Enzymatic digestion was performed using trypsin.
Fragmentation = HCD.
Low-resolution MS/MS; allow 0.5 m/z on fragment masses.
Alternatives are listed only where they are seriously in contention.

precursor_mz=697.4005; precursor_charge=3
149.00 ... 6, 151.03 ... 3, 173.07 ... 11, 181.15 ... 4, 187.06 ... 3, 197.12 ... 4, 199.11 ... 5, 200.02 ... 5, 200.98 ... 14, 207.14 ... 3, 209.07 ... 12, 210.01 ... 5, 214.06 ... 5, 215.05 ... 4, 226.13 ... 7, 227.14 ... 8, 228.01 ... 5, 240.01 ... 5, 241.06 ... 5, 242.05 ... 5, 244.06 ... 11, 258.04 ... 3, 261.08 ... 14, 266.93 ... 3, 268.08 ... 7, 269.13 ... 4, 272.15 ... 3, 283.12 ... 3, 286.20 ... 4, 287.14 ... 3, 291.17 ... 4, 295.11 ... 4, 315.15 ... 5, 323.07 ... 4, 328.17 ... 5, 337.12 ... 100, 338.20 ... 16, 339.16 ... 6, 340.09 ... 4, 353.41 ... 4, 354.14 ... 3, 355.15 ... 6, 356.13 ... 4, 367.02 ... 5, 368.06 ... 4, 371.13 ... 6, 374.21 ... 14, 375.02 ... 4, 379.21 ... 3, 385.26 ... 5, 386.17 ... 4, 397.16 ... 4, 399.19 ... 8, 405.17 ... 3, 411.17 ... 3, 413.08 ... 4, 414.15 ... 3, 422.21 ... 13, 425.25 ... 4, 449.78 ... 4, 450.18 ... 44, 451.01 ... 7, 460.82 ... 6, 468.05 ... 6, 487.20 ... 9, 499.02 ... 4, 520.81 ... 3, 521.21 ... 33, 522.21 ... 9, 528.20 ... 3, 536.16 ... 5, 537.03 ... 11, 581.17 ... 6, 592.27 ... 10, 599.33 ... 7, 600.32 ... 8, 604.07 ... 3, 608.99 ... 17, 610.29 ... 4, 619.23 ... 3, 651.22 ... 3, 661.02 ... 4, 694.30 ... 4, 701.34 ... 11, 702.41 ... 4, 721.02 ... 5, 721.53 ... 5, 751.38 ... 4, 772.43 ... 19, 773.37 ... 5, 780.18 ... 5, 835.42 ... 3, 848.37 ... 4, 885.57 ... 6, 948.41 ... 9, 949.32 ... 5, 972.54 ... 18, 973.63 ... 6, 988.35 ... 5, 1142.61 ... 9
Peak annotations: 337.12 (b3); 450.18 (b4); 521.21 (b5); 772.43 (y7); 972.54 (y9); 261.08 (y2); 374.21 (y3); 422.21 (a4); 209.07 (b2); 244.06 (y2-NH3 or y4^2); 701.34 (y6); 592.27 (b6); 1142.61 (y11); 948.41 (b9); 487.20 (y4); 522.21 (b5 isotope); 600.32 (y5); 451.01 (b4 isotope); 973.63 (y9 isotope); 885.57 (y8); 773.37 (y7 isotope); 949.32 (b9 isotope); 702.41 (y6 isotope); 375.02 (y3 isotope); 835.42 (b8)
Potential peptides:
#1 [Gln->pyro-Glu]-QPQLAAENLGISLATLLLNK | 99%
Mods: cyclisation to pyroglutamate on the N-terminus
Precursor mass error: +0.7 ppm
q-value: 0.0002
Order not fixed by the main ion series: Q1-P2, E7-N8, G10-I11, N19-K20